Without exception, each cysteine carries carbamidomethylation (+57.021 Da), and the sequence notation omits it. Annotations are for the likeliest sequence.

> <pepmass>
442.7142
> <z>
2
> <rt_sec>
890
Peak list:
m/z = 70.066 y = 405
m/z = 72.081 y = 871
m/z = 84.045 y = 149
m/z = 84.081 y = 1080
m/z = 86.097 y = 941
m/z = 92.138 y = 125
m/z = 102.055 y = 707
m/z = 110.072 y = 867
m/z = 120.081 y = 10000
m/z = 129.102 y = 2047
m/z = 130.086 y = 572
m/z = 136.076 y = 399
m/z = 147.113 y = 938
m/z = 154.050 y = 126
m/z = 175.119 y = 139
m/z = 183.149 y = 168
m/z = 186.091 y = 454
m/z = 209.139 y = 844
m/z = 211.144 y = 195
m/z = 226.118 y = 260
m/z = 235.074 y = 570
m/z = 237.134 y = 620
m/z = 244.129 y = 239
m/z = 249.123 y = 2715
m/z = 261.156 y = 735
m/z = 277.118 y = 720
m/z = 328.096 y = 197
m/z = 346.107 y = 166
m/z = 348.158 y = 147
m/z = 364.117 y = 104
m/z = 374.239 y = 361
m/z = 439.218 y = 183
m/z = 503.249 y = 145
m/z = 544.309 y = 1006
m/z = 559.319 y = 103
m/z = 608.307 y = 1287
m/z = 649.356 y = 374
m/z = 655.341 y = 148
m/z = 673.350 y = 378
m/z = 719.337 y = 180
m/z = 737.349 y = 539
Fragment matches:
y1: 147.113
y2: 261.156
y3: 374.239
y5: 608.307
y6: 737.349
b2: 277.118
y1-H2O: 129.102
y1-NH3: 130.086
y2-NH3: 244.129
y5-CH4SO: 544.309
y6-CH4SO: 673.350
y6-H2O: 719.337
a2: 249.123
internal-SM[Oxidation]: 235.074
internal-ESM[Oxidation]-H2O: 346.107
internal-SM[Oxidation]L: 348.158
internal-ESM[Oxidation]: 364.117
imm(E-H2O): 84.045
imm(K-NH3): 84.081
imm(L/I): 86.097
imm(E): 102.055
imm(F): 120.081
Possible identities:
1) FESM[Oxidation]LNK (confident, 99%)
Monoisotopic mass: 883.4110 Da; Explained intensity: 79%; Protein match: tRNA-specific 2-thiouridylase MnmA (mnmA, A3DDC8); Location: 111-117; Organism: Acetivibrio thermocellus; Measured neutral mass: 883.414 Da; Order not fixed by the main ion series: S3-M4

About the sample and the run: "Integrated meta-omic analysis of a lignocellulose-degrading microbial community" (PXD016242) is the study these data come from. Recorded for this sample: organism: SEM1b microbial consortium (Ruminiclostridium thermocellum, Coprothermobacter proteolyticus, Methanothermobacter thermautotrophicus and others); material: cells from culture; medium: spruce cellulose medium; time: 23 h. Protease for the digest: trypsin. Recorded with HCD fragmentation (instrument: Q Exactive).